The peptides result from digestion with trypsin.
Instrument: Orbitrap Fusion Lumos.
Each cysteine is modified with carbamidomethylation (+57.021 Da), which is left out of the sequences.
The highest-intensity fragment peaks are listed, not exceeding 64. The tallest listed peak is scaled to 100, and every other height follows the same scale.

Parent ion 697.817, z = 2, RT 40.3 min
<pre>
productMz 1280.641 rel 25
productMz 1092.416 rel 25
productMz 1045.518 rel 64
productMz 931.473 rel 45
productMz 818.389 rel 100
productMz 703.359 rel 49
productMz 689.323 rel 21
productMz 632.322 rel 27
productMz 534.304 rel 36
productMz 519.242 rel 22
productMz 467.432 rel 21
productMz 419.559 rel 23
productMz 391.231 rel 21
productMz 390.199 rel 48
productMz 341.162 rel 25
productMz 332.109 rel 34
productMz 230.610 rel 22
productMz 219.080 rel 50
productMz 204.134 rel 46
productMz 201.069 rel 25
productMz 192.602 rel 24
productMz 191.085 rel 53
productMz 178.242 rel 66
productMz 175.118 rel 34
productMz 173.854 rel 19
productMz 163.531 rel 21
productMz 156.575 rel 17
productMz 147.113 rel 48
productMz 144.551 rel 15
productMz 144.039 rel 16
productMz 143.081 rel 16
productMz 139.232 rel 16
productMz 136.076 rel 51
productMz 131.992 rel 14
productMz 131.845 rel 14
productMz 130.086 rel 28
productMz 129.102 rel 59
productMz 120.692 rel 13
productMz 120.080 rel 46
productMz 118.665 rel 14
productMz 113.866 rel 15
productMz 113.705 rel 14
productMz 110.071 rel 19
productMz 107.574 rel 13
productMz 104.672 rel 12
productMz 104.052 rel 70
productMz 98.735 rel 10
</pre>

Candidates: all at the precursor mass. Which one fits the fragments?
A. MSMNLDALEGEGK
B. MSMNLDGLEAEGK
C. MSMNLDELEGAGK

(A)
Compare the matched b and y ions: 10 for A, 7 for B and 7 for C.

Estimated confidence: 0.99
Peak identities: {"818.389": "y8", "104.052": "Imm-M", "1045.518": "y10", "129.102": "y1-H2O", "191.085": "a2", "219.080": "b2", "703.359": "y7", "390.199": "y4", "147.113": "y1", "204.134": "y2", "931.473": "y9", "332.109": "b3-H2O", "130.086": "y1-NH3", "632.322": "y6", "201.069": "b2-H2O", "519.242": "y5"}